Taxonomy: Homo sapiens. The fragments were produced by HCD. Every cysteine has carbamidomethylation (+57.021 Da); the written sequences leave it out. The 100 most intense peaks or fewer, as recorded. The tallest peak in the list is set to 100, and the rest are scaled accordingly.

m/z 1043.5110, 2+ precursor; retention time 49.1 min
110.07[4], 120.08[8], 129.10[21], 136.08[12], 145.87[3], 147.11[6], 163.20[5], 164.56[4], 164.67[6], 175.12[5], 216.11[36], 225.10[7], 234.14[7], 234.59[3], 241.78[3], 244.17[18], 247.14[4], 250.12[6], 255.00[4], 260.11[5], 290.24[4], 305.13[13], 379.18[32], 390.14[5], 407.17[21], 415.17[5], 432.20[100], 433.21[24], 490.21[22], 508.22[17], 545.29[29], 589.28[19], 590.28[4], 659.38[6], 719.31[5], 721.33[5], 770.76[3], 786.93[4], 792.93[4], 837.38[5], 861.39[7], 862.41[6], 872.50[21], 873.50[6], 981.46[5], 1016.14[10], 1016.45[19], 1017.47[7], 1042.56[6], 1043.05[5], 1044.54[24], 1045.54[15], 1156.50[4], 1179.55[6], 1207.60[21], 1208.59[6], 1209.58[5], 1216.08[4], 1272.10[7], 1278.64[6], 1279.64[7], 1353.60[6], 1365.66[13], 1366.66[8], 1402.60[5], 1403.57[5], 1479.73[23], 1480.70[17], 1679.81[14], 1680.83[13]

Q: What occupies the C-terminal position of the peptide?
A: Residue: arginine (R).

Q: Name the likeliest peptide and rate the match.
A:
#1 GWYTVNSAYGDTIIIPCR - 0.99

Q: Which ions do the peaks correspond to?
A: immonium Y (136.08), y1 (175.12), a2 (216.11), a3 (379.18), b3 (407.17), y3-NH3 (415.17), y3 (432.20), y3 M+1 (433.21), b4-H2O (490.21), b4 (508.22), y4 (545.29), b5-H2O (589.28), b5-H2O M+1 (590.28), b6 (721.33), b8-H2O (861.39), y7 (872.50), y7 M+1 (873.50), y10 (1207.60), y11 (1278.64), y11 M+1 (1279.64), y12 (1365.66), y12 M+1 (1366.66), y13 (1479.73), y15 (1679.81)

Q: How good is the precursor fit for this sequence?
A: That is an error of +4.1 ppm, since the calculated m/z is 1043.5068.

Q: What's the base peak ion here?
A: m/z 432.20: y3, the last 3 residues (PCR), charge 1+.

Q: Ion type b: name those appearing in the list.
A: b3, b4 and b6.